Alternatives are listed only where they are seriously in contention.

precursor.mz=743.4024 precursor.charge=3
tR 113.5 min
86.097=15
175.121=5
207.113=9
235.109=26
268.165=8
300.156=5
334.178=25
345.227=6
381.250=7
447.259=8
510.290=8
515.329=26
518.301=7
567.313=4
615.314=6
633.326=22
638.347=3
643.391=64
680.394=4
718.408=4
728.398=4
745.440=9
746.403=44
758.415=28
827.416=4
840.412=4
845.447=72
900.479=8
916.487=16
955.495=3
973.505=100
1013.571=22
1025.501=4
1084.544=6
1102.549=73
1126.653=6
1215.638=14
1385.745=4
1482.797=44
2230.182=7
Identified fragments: 175.12 (y1 +R), 345.23 (y3 +GI), 515.33 (y5 +GL), 643.39 (y7 +GA), 758.42 (y8 +D), 845.45 (y9 +S), 916.49 (y10 +A), 973.51 (y11 +G), 1102.55 (y12 +E), 1215.64 (y13 +I), 1385.75 (y15 +GL), 1482.80 (y16 +P), 235.11 (b2 +SF), 334.18 (b3 +V), 447.26 (b4 +I), 518.30 (b5 +A), 633.33 (b6 +D), 746.40 (b7 +I), 900.48 (b9 +PG), 1013.57 (b10 +L), 1126.65 (b11 +I), 955.50 (y11-H2O), 1084.54 (y12-H2O), 615.31 (b6-H2O), 728.40 (b7-H2O), 207.11 (a2), 268.17 (internal-IPG), 300.16 (internal-IAD), 381.25 (internal-IPGL), 510.29 (internal-PGLIE), 567.31 (internal-PGLIEG), 86.10 (imm L/I)
Likeliest peptide: SFVIADIPGLIEGASDGAGLGIR
ID confidence: 99%
Modified residues: none
Share of listed intensity explained: 95%
Bond coverage: 18 of 22
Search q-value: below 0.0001
Source protein: GTPase Obg (obg, Q3K6K9)
Residues whose order the peaks leave open: S1-F2, G17-A18, G19-L20, G21-I22

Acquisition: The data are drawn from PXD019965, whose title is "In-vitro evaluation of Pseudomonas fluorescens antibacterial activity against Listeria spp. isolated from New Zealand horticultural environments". The origin of the sample is Pseudomonas fluorescens. Pseudomonas fluorescens isolates from an apple packhouse that inhibit Listeria on solid media were profiled by whole-cell lysate proteomics to compare secretion system proteins, especially the type VI secretion system, among strains. Four strains were analysed. Sample details: material: cells; medium: BHI broth; time: 24 h growth; extract: whole-cell lysate, tryptic digest. Protease used: trypsin. Note that the instrument was TripleTOF 6600.